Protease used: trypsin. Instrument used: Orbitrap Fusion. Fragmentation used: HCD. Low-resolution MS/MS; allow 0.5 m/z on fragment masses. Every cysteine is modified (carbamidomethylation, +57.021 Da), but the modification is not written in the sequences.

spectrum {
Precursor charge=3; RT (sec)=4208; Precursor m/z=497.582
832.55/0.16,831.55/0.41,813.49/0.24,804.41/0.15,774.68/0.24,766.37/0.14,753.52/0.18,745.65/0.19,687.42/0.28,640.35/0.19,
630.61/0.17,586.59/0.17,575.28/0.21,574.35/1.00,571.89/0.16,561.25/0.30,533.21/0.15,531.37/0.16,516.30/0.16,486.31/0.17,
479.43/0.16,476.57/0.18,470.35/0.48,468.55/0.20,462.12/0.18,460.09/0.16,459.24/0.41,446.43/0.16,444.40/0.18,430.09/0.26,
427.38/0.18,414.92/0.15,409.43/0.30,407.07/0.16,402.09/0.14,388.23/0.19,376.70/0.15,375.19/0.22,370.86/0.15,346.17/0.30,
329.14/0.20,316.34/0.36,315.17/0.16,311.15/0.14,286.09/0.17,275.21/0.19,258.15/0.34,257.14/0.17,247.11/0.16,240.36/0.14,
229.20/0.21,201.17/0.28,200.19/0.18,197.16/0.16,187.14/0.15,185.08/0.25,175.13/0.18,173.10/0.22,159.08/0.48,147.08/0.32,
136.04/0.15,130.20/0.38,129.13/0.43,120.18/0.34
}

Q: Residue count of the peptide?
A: It has 14 residues.

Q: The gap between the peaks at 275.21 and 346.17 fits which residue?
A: Gap of 70.96 observed, consistent with residue mass 71.04 for alanine (A).

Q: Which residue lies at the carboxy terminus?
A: K, lysine.

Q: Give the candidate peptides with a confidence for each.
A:
1. MDGAWVGSIDIAQK - firm

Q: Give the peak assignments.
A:
129.13: y1-H2O
147.08: y1
159.08: imm. W
247.11: b2
257.14: y2-H2O
275.21: y2
286.09: b3-H2O
346.17: y3
375.19: b4
459.24: y4 or b9++
561.25: b5
574.35: y5
575.28: y5 isotope
687.42: y6
804.41: b8
831.55: y8
832.55: y8 isotope

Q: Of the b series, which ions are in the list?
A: b2, b4, b5 and b8.